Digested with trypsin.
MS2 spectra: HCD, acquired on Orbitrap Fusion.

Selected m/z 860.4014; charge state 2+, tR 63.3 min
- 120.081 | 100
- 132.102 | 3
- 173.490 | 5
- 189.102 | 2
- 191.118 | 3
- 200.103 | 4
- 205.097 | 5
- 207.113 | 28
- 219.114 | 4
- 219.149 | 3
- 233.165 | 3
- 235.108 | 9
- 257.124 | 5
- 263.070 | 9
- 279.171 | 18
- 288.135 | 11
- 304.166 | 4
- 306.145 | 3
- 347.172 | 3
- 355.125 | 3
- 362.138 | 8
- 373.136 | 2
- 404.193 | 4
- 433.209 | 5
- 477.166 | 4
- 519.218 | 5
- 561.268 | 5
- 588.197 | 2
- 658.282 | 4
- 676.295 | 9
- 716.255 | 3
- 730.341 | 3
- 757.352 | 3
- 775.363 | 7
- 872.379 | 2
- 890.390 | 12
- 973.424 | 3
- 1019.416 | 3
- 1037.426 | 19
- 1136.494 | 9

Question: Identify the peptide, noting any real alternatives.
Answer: FGVEQDVDM(ox)VFASFI
Confidence: 0.99
Alternatives: none

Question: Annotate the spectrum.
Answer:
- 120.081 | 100 imm F
- 132.102 | 3 y_1
- 173.490 | 5 ?
- 189.102 | 2 ?
- 191.118 | 3 internal-FA-CO
- 200.103 | 4 ?
- 205.097 | 5 b_2
- 207.113 | 28 internal-SF-CO
- 219.114 | 4 internal-FA
- 219.149 | 3 ?
- 233.165 | 3 ?
- 235.108 | 9 internal-SF
- 257.124 | 5 ?
- 263.070 | 9 internal-DM(ox)
- 279.171 | 18 y_2
- 288.135 | 11 internal-FAS-H2O
- 304.166 | 4 b_3
- 306.145 | 3 internal-FAS
- 347.172 | 3 ?
- 355.125 | 3 internal-EQD-H2O
- 362.138 | 8 internal-VDM(ox)
- 373.136 | 2 internal-EQD
- 404.193 | 4 ?
- 433.209 | 5 b_4
- 477.166 | 4 internal-DVDM(ox)
- 519.218 | 5 ?
- 561.268 | 5 b_5
- 588.197 | 2 ?
- 658.282 | 4 b_6-H2O
- 676.295 | 9 b_6
- 716.255 | 3 ?
- 730.341 | 3 ?
- 757.352 | 3 b_7-H2O
- 775.363 | 7 b_7
- 872.379 | 2 b_8-H2O
- 890.390 | 12 b_8
- 973.424 | 3 b_9-CH4SO
- 1019.416 | 3 b_9-H2O
- 1037.426 | 19 b_9
- 1136.494 | 9 b_10

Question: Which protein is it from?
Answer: Pyruvate kinase PKM (PKM, P14618), residues 231 to 245.

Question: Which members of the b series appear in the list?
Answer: b2, b3, b4, b5, b6, b7, b8, b9 and b10.

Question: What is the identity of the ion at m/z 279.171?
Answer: The m/z 279.171 peak is y_2, meaning the last 2 residues (FI), charge 1+.